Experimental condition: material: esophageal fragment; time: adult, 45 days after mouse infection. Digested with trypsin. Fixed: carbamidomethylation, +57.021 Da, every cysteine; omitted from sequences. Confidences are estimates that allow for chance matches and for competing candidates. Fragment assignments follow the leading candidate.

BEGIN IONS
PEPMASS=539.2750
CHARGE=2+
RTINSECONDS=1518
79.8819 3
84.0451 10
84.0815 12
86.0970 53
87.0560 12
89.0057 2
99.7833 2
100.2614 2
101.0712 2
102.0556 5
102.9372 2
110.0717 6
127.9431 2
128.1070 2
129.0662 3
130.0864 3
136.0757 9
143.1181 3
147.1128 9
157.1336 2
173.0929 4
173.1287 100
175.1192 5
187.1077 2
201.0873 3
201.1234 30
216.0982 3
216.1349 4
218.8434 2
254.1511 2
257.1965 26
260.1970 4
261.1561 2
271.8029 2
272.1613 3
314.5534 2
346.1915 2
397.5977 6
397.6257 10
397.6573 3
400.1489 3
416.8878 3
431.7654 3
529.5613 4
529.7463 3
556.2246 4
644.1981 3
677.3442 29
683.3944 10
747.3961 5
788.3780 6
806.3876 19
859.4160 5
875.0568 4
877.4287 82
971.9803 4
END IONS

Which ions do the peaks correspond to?
147.11 [y1+]; 260.20 [y2+]; 677.34 [y6+]; 806.39 [y7+]; 877.43 [y8+]; 201.12 [b2+]; 272.16 [b3+]; 130.09 [y1-NH3+]; 788.38 [y7-H2O+]; 859.42 [y8-H2O+]; 254.15 [b3-H2O+]; 173.13 [a2+]; 173.09 [int. AE-CO]; 201.09 [int. AE]; 84.05 [E-H2O immonium]; 84.08 [K-NH3 immonium]; 86.10 [L/I immonium]; 87.06 [N immonium]; 102.06 [E immonium]

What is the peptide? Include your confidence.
{"SLAESNSELK": "almost certain"}

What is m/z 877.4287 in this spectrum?
The signal at m/z 877.4287 is annotated y8+: the last 8 residues (AESNSELK), charge 1+.

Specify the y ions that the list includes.
y1, y2, y6, y7 and y8.

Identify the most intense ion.
You are looking at a2+ at m/z 173.1287, which corresponds to the first 2 residues (SL), charge 1+, minus CO.